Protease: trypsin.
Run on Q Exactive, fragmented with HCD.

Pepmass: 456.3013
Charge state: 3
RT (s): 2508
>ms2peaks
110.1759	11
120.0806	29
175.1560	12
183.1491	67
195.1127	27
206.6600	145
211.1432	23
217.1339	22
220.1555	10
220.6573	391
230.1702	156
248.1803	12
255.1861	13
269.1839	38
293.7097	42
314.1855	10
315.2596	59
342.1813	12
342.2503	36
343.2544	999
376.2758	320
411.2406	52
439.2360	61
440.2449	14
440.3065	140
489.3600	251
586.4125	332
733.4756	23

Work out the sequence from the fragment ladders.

The precursor at m/z 456.3013, charge 3+, has a neutral mass of 1365.882 Da.

The y series is read from the C-terminus and starts from water plus a proton (19.018):
y1 376.2758: +357.2580 = K(+229.16)
y2 489.3600: +113.0842 = L/I
y3 586.4125: +97.0525 = P
y4 733.4756: +147.0631 = F
Final y -> MH+: 633.41 = a gap, not read here

b series, reading in from the N-terminus, initial value a proton (1.007):
b1 343.2544: +342.2471 = L/I with the terminal +229.16
b2 440.3065: +97.0521 = P

The complement of y 733.4756 lies 194.11 from b 440.3065: tentatively P + P

Together the steps give [TMT6plex]-LP(194.11 Da)FPLK[TMT6plex], with each open stretch written as its mass. Mass does not tell L from I, so L stands for either.

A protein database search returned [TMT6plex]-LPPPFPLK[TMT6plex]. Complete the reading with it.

194.11: PP, 194.106 by calculation
The whole peptide comes to 1365.879 Da, against 1365.882 measured.

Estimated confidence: 99%
Peak identities:
120.0806 → imm F
183.1491 → int(PL-CO)
195.1127 → int(PP)
211.1432 → int(PL)
230.1702 → tag ion
293.7097 → y3(2+)
315.2596 → a1
342.1813 → int(PPF)
343.2544 → b1
376.2758 → y1
439.2360 → int(PPPF)
440.3065 → b2
489.3600 → y2
586.4125 → y3
733.4756 → y4